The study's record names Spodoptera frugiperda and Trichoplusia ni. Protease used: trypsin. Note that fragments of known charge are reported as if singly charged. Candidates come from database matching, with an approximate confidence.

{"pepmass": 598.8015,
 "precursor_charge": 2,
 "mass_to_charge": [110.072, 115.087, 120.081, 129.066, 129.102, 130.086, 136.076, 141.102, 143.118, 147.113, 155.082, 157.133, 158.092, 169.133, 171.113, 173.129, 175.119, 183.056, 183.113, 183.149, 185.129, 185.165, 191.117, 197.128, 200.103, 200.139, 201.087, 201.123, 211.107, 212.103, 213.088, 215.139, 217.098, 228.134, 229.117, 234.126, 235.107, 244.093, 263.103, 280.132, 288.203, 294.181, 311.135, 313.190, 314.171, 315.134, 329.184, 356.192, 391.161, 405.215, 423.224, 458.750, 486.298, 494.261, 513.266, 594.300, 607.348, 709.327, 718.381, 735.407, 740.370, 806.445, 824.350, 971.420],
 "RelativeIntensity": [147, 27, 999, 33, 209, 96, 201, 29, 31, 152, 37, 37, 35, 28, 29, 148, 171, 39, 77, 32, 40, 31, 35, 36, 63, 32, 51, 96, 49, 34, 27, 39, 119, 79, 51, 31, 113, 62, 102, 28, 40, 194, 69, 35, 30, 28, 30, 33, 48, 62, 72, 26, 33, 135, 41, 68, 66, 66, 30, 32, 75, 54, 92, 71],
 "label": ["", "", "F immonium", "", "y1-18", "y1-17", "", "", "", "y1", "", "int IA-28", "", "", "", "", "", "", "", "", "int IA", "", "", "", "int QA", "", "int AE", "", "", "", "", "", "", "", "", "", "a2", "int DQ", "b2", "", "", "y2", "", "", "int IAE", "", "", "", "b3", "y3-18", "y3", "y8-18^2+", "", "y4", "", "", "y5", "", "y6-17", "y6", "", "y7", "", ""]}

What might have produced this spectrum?
FDQAQIAEFK (0.99)

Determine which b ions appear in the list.
b2 and b3.

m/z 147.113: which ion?
The peak at m/z 147.113 is assigned to y1, which represents the last residue (K), charge 1+.

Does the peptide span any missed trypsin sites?
Zero missed sites.